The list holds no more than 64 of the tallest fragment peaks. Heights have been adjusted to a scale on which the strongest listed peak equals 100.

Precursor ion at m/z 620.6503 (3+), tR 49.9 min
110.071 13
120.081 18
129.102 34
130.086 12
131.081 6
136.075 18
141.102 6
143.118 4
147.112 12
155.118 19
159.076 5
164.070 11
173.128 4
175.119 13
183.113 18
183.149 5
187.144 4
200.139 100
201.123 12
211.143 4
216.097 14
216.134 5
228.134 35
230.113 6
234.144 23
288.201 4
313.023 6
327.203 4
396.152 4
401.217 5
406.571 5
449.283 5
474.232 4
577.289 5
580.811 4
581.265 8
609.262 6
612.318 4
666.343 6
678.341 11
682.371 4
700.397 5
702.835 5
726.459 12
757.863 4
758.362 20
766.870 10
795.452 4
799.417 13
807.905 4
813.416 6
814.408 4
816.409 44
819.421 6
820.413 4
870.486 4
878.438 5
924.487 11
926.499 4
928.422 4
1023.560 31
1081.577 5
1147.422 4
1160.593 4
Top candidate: NIVQEDHPIMSFTISK at M+1
Confidence in the match: strong, 90%
Mods: none
Calculated monoisotopic mass: 1857.9295 Da
Explained intensity: 63%
Source protein: WD repeat-containing protein 26 (WDR26, Q9H7D7)
Protein positions: 521-536
Organism: Homo sapiens
Fragment matches:
110.071 13 immonium H
120.081 18 immonium F
129.102 34 y1-H2O
130.086 12 y1-NH3
131.081 6 ?
136.075 18 ?
141.102 6 ?
143.118 4 ?
147.112 12 y1
155.118 19 ?
159.076 5 ?
164.070 11 ?
173.128 4 int(IS-CO)
175.119 13 ?
183.113 18 int(IS-H2O)
183.149 5 int(PI-CO)
187.144 4 ?
200.139 100 a2
201.123 12 int(IS)
211.143 4 int(PI)
216.097 14 ?
216.134 5 y2-H2O
228.134 35 b2
230.113 6 ?
234.144 23 y2
288.201 4 ?
313.023 6 ?
327.203 4 b3
396.152 4 ?
401.217 5 ?
406.571 5 ?
449.283 5 ?
474.232 4 ?
577.289 5 ?
580.811 4 y10^2
581.265 8 ?
609.262 6 ?
612.318 4 ?
666.343 6 ?
678.341 11 ?
682.371 4 y6
700.397 5 ?
702.835 5 y12^2
726.459 12 ?
757.863 4 y13-H2O^2
758.362 20 y13-NH3^2
766.870 10 y13^2
795.452 4 ?
799.417 13 ?
807.905 4 y14-NH3^2
813.416 6 y7
814.408 4 ?
816.409 44 y14^2
819.421 6 ?
820.413 4 ?
870.486 4 ?
878.438 5 ?
924.487 11 ?
926.499 4 y8
928.422 4 ?
1023.560 31 y9
1081.577 5 ?
1147.422 4 ?
1160.593 4 y10

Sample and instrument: Material from Homo sapiens was analysed. Digest: trypsin. Fragmentation by HCD.